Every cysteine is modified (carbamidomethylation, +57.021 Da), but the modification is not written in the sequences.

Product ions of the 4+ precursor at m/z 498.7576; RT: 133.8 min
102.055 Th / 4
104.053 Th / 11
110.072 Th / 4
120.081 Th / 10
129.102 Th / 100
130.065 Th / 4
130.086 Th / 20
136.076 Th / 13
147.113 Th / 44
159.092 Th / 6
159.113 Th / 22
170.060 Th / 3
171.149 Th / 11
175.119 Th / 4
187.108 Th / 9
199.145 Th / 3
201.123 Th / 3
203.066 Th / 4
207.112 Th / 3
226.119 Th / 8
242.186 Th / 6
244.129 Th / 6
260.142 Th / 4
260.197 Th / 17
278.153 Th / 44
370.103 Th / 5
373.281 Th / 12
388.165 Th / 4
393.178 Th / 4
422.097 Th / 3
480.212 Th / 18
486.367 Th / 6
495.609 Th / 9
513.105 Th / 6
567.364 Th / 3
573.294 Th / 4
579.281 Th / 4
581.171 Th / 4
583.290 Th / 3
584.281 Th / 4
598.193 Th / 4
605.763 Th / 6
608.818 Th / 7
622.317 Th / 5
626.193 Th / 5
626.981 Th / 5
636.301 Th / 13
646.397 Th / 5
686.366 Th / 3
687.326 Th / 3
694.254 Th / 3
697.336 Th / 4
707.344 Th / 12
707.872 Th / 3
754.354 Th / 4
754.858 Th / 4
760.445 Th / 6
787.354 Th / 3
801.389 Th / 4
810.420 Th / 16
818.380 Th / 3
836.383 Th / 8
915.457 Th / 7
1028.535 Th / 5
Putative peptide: LKDKWDELKEAGVSDMK
Certainty: very strong, 99%
Competing matches: none close
PTMs: none; Molecular formula: C87H142N22O29S; Calculated monoisotopic mass: 1991.0034 Da; Explained intensity: 57%; Cleavages seen: 13 of 16; Protein match: Podocalyxin (PODXL, O00592); Residues: 428-444
Ions assigned: [(147.113, "y(1)"), (278.153, "y(2)"), (393.178, "y(3)"), (480.212, "y(4)"), (579.281, "y(5)"), (636.301, "y(6)"), (707.344, "y(7)"), (836.383, "y(8)"), (754.354, "y(13)(2+)"), (584.281, "y(15)(3+)"), (626.981, "y(16)(3+)"), (242.186, "b(2)"), (915.457, "b(7)"), (1028.535, "b(8)"), (129.102, "y(1)-H2O"), (130.086, "y(1)-NH3"), (260.142, "y(2)-H2O"), (226.119, "internal GVS-H2O"), (244.129, "internal GVS"), (102.055, "E immonium"), (104.053, "M immonium"), (159.092, "W immonium"), (754.858, "y(13)(2+) isotope")]

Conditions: Species sampled: Homo sapiens. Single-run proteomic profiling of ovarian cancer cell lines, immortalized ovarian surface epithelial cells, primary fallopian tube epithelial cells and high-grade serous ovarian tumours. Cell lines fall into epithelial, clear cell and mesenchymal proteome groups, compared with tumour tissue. The sample: material: cell line; strain: PEO1. The digest was prepared with trypsin. MS2 fragmentation method: HCD.